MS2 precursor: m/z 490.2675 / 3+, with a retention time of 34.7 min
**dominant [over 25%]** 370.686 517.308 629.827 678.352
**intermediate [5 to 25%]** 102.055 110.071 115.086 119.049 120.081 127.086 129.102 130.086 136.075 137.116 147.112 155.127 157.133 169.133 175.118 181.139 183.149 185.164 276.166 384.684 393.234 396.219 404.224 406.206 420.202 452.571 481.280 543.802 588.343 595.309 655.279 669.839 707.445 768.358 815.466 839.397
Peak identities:
mz,ion
678.352,y12^2
629.827,y11^2
517.308,y4
452.571,y12^3
175.118,y1
404.224,y3
588.343,y5
543.802,y9^2
669.839,y12-NH3^2
384.684,b7^2
655.279,internal-PGDRDN
768.358,b7
815.466,y7
183.149,a2
276.166,y2
Top hit: LPGDRDNLAIQTR
Reliability: 99%
Molecular formula: C61H105N21O21
Calculated mass: 1467.7794 Da
Error: +0.9 ppm
Share of listed intensity explained: 53%
Protein match: Insulin-like growth factor-binding protein 7 (IGFBP7, Q16270)
Protein positions: 209-221
Taxon: Homo sapiens
Measured neutral mass: 1467.781 Da

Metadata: Sample: Homo sapiens. The study asks how the phosphatase POPX2 influences later stages of cancer metastasis, possibly through angiogenesis. The secretome of POPX2-knockdown and control MDA-MB-231 breast cancer cells was compared by SILAC quantitative proteomics, with three sample sets each split into fractions. Recorded for this sample: strain: MDA-MB-231; material: conditioned medium (secretome); method: SILAC, Q Exactive. Note that fragmentation was by HCD.